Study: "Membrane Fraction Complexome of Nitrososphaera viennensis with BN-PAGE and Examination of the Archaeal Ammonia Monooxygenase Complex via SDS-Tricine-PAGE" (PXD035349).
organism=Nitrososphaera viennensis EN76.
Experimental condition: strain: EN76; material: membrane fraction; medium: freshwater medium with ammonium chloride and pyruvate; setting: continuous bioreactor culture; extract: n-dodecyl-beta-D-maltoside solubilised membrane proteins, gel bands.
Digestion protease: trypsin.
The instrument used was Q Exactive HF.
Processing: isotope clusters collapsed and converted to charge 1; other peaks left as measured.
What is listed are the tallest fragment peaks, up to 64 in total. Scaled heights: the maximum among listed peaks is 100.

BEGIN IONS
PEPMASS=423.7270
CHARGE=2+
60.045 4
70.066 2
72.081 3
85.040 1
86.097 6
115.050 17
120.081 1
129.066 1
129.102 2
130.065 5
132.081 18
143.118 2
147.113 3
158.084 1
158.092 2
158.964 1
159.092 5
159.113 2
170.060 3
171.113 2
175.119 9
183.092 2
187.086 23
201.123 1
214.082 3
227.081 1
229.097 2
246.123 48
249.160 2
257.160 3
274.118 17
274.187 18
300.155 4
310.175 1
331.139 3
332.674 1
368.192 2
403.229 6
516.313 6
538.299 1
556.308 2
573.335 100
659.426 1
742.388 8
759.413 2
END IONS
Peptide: SWGIEVR
Conf.: 99%
Formula: C38H59N11O11; Monoisotopic mass: 845.4396 Da; Intensity explained: 72%; Organism: Nitrososphaera viennensis; Precursor neutral mass: 845.439 Da
Marked peaks: y5 at 573.335, a2 at 246.123, y2 at 274.187, b2 at 274.118, y1 at 175.119, y6-NH3 at 742.388, y3 at 403.229, immonium L/I at 86.097, y4 at 516.313, immonium W at 159.092, a1 at 60.045, internal GIE at 300.155, b3 at 331.139, y2-NH3 at 257.160, immonium V at 72.081, internal GI at 171.113, y5-NH3 at 556.308, y1-NH3 at 158.092, internal GI-CO at 143.118, y6 at 759.413